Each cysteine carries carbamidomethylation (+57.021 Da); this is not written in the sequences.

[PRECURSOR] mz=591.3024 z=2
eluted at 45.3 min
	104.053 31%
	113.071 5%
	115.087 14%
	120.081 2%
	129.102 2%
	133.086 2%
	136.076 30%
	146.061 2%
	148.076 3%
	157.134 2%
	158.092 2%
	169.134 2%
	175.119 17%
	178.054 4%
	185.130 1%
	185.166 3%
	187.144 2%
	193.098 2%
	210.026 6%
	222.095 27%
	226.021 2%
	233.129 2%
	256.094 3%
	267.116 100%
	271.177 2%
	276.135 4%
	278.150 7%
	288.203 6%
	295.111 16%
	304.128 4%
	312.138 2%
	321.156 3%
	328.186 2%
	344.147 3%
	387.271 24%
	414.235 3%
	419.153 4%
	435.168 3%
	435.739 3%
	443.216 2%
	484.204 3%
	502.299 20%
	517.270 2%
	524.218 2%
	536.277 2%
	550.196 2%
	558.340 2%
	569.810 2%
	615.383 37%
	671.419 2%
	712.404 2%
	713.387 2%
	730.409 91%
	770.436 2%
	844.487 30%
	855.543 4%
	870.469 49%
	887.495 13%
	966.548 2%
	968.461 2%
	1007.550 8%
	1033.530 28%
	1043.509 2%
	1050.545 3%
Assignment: MYR[Deamidated]DLDVIR, good
Molecular formula: C51H84N14O16S; Precursor error: -0.7 ppm; Share of listed intensity explained: 74%
What each peak is: imm. M = 104.053; imm. Y = 136.076; y(1)-NH3 = 158.092; y(1) = 175.119; a(2) = 267.116; y(2)-NH3 = 271.177; y(2) = 288.203; b(2) = 295.111; int. YR[Deamidated] = 321.156; int. LDV = 328.186; int. DLD = 344.147; y(3) = 387.271; b(3)-NH3 = 435.168; y(7)-NH3^2+ = 435.739; int. DLDV = 443.216; y(4) = 502.299; y(8)-NH3^2+ = 517.270; b(4)-NH3 = 550.196; y(5) = 615.383; y(6)-H2O = 712.404; y(6)-NH3 = 713.387; y(6) = 730.409; y(7)-NH3 = 870.469; y(7) = 887.495; y(8)-NH3 = 1033.530

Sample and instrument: Digestion was done with trypsin. Run on Q Exactive, fragmented with HCD.